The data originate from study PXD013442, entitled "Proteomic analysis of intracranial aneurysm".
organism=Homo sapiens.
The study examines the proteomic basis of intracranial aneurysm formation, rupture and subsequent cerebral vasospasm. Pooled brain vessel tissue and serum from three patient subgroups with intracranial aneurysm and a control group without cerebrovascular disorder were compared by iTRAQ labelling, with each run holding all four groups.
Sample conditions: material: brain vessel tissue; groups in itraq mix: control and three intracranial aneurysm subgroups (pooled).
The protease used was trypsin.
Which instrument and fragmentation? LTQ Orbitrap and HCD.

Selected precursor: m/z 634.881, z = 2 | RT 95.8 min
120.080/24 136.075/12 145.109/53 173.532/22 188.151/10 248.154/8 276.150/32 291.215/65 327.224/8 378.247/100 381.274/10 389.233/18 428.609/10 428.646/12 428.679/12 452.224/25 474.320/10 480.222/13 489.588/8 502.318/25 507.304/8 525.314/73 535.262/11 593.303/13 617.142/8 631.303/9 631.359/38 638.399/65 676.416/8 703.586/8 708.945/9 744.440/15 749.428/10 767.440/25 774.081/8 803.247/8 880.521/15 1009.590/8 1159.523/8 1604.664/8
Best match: (+144.10)-MILELFSK(+144.10)
Estimated probability: 99%
PTMs: an iTRAQ 4-plex tag on the N-terminus and an iTRAQ 4-plex tag on K8
Calculated mass: 1267.7454 Da
Explained intensity: 70%
Backbone bonds with an ion: 7 of 7
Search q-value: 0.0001
Source protein: Glutathione S-transferase omega-1 (GSTO1, P78417)
Protein positions: 115-122
Measured neutral mass: 1267.747 Da
Order taken from the database: none
Matched peaks:
120.080/24[imm F] 136.075/12[?] 145.109/53[cleaved tag] 173.532/22[?] 188.151/10[?] 248.154/8[a1] 276.150/32[b1] 291.215/65[y1] 327.224/8[?] 378.247/100[y2] 381.274/10[?] 389.233/18[b2] 428.609/10[?] 428.646/12[?] 428.679/12[?] 452.224/25[?] 474.320/10[a3] 480.222/13[?] 489.588/8[?] 502.318/25[b3] 507.304/8[y3-H2O] 525.314/73[y3] 535.262/11[?] 593.303/13[?] 617.142/8[?] 631.303/9[?] 631.359/38[b4] 638.399/65[y4] 676.416/8[?] 703.586/8[?] 708.945/9[?] 744.440/15[b5] 749.428/10[y5-H2O] 767.440/25[y5] 774.081/8[?] 803.247/8[?] 880.521/15[y6] 1009.590/8[?] 1159.523/8[?] 1604.664/8[?]